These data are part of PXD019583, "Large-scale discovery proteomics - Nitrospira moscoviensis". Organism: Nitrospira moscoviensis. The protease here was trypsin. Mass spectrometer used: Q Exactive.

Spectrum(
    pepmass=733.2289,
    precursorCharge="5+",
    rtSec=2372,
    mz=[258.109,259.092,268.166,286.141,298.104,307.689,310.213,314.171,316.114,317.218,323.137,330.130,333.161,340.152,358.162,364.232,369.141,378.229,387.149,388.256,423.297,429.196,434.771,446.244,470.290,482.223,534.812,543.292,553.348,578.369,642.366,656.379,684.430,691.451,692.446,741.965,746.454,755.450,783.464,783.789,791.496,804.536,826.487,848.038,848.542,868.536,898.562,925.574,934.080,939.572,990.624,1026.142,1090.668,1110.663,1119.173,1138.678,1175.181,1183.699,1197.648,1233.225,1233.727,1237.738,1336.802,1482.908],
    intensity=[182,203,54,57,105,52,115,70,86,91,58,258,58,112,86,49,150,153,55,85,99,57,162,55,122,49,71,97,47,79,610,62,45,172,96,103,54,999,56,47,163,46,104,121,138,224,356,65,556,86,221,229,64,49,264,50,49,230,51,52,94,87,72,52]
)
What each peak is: GEA internal at 258.109; EE internal at 259.092; VEG internal at 286.141; EGE-18 internal at 298.104; PLV internal at 310.213; IAE internal at 314.171; EGE internal at 316.114; y3 at 317.218; AEE internal at 330.130; b3 at 333.161; EEV-18 internal at 340.152; EEV internal at 358.162; b7(2+) at 378.229; EGEA internal at 387.149; y4 at 388.256; PLVI internal at 423.297; AEEV internal at 429.196; b8(2+) at 434.771; b9(2+) at 470.290; b10(2+) at 534.812; b5 at 543.292; b6-64 at 578.369; b6 at 642.366; y20(3+) at 684.430; b7-64 at 691.451; y14(2+) at 741.965; y22(3+) at 746.454; b7 at 755.450; y15(2+) at 791.496; b8-64 at 804.536; y16(2+) at 848.038; y16(2+) M+1 at 848.542; b8 at 868.536; y17(2+) at 898.562; y18-17(2+) at 925.574; y18(2+) at 934.080; b9 at 939.572; y19(2+) at 990.624; y20(2+) at 1026.142; y21(2+) at 1090.668; y32(3+) at 1110.663; y22(2+) at 1119.173; y23-17(2+) at 1175.181; y23(2+) at 1183.699; b11 at 1197.648; y24(2+) at 1233.225; y24(2+) M+1 at 1233.727; y14 at 1482.908
Possible peptides:
#1 M(+15.99)GKPLVIIAEEVEGEALATLVVNKLRGTLNVAAVK | 0.99
PTMs: oxidation on M1; Calculated monoisotopic mass: 3661.0852 Da; Precursor error: +6.3 ppm; Share of listed intensity explained: 87%; Bond coverage: 20 of 34; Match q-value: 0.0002; Observed mass: 3661.108 Da